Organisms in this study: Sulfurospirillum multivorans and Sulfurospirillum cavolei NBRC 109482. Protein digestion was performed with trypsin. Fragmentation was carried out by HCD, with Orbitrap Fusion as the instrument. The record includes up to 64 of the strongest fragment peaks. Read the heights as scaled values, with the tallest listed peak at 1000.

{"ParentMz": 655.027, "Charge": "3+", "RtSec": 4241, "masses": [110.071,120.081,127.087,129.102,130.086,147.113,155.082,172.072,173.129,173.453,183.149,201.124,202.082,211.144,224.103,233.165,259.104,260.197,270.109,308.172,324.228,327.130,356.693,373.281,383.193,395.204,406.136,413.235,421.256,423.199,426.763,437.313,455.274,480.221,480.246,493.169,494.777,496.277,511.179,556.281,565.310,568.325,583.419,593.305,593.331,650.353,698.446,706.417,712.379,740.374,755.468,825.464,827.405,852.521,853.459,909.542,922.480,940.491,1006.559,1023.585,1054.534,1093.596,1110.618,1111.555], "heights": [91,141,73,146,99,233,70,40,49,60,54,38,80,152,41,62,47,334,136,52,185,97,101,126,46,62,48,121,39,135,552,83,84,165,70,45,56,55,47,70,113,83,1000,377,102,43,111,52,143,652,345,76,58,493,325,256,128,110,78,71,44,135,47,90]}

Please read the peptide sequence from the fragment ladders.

The precursor is at m/z 655.027, its charge is 3+, and its neutral mass is 1962.059 Da.

For the y series, read from the C-terminus and start from water plus a proton (19.018):
y1 147.113: +128.095 = K
y2 260.197: +113.084 = L/I
y3 373.281: +113.084 = L/I
y5 583.419: +210.138 = a gap consistent with L/I + P
y6 698.446: +115.027 = D
y7 755.468: +57.022 = G
y8 852.521: +97.053 = P
y9 909.542: +57.021 = G
y10 1023.585: +114.043 = N
y11 1110.618: +87.033 = S
From: last y ion; to: whole peptide (MH+); difference: 852.45 = a gap, left open

b series, read from the N-terminus, beginning at a proton (1.007):
b? 423.199: +422.192 = a gap, left open
b? 480.221: +57.022 = G
b? 593.305: +113.084 = L/I
b? 740.374: +147.069 = F
b? 853.459: +113.085 = L/I
b? 940.491: +87.032 = S
b? 1054.534: +114.043 = N
b? 1111.555: +57.021 = G

These singly charged ions give only part of the sequence: [422.192]GLFLSNGPGD[210.138]LLK. Mass does not tell L from I, so L stands for either.

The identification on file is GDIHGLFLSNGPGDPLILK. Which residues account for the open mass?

422.192 Da is GDIH, whose residues add up to 422.191.
210.138 Da is PL, whose residues add up to 210.137.
Its calculated mass is 1962.057 Da, and the precursor gives 1962.059.

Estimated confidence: firm, 99%
Explained peaks: 110.071 [imm. H] | 120.081 [imm. F] | 127.087 [int GP-CO] | 129.102 [y1-H2O] | 130.086 [y1-NH3] | 147.113 [y1] | 155.082 [int GP] | 172.072 [int NG] | 173.129 [int LS-CO] | 183.149 [int PL-CO] | 201.124 [int LS] | 202.082 [int SN] | 211.144 [int PL] | 259.104 [int SNG] | 260.197 [y2] | 270.109 [int PGD] | 308.172 [int IHG] | 324.228 [int PLI] | 327.130 [int GPGD] | 373.281 [y3] | 383.193 [int GDPL] | 395.204 [a4] | 421.256 [int IHGL] | 423.199 [b4] | 426.763 [y8++] | 437.313 [int PLIL] | 455.274 [y9++] | 480.221 [b5] | 480.246 [int PGDPL] | 556.281 [b11++] | 565.310 [a6] | 583.419 [y5] | 593.305 [b6] | 593.331 [int PGDPLI] | 698.446 [y6] | 712.379 [a7] | 740.374 [b7] | 755.468 [y7] | 825.464 [a8] | 852.521 [y8] | 853.459 [b8] | 909.542 [y9] | 922.480 [b9-H2O] | 940.491 [b9] | 1006.559 [y10-NH3] | 1023.585 [y10] | 1054.534 [b10] | 1093.596 [y11-NH3] | 1110.618 [y11] | 1111.555 [b11]